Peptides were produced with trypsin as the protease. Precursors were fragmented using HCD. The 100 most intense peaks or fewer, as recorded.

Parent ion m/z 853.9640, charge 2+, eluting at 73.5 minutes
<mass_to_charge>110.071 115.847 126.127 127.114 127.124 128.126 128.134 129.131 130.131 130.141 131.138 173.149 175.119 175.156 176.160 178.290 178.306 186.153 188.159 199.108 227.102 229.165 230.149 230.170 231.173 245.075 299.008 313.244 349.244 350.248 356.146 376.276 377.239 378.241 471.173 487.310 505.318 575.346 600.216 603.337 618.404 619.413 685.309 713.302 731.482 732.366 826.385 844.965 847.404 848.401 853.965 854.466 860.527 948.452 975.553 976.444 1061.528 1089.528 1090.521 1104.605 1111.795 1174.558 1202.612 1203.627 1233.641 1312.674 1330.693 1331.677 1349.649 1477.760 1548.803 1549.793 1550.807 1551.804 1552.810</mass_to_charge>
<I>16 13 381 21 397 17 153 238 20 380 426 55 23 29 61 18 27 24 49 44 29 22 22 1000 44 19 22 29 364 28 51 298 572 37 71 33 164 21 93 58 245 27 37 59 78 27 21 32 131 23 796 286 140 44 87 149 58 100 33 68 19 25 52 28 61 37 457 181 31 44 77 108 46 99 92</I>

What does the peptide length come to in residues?
Its length is 10 residues.

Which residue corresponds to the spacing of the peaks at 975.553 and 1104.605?
The interval measures 129.052 and matches glutamate (E), residue mass 129.043.

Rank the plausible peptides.
1. [+229.1629]-FPEEDEILEK[+229.1629] - secure

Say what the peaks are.
126.127 = tag reporter | 127.124 = tag reporter | 128.126 = tag reporter | 128.134 = tag reporter | 129.131 = tag reporter | 130.131 = tag reporter | 130.141 = tag reporter | 131.138 = tag reporter | 199.108 = int. PE-CO | 227.102 = int. PE | 230.170 = whole tag | 231.173 = whole tag M+1 | 245.075 = int. ED | 349.244 = a1 | 350.248 = a1 M+1 | 356.146 = int. PEE | 376.276 = y1 | 377.239 = b1 | 378.241 = b1 M+1 | 471.173 = int. PEED | 487.310 = y2-H2O | 505.318 = y2 | 600.216 = int. PEEDE | 603.337 = b3 | 618.404 = y3 | 713.302 = int. PEEDEI | 731.482 = y4 | 844.965 = parent-H2O^2+ | 847.404 = b5 | 848.401 = b5 M+1 | 853.965 = parent^2+ | 854.466 = parent^2+ M+1 | 860.527 = y5 | 948.452 = a6 | 975.553 = y6 | 976.444 = b6 | 1061.528 = a7 | 1089.528 = b7 | 1104.605 = y7 | 1202.612 = b8 | 1233.641 = y8 | 1312.674 = y9-H2O | 1330.693 = y9

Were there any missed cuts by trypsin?
No missed sites.

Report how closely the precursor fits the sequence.
The deviation from the calculated m/z of 853.9663 is -2.7 ppm.

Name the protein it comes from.
Eukaryotic translation initiation factor 2 subunit 2 (Eif2s2, Q99L45, Mus musculus), residues 133 to 142.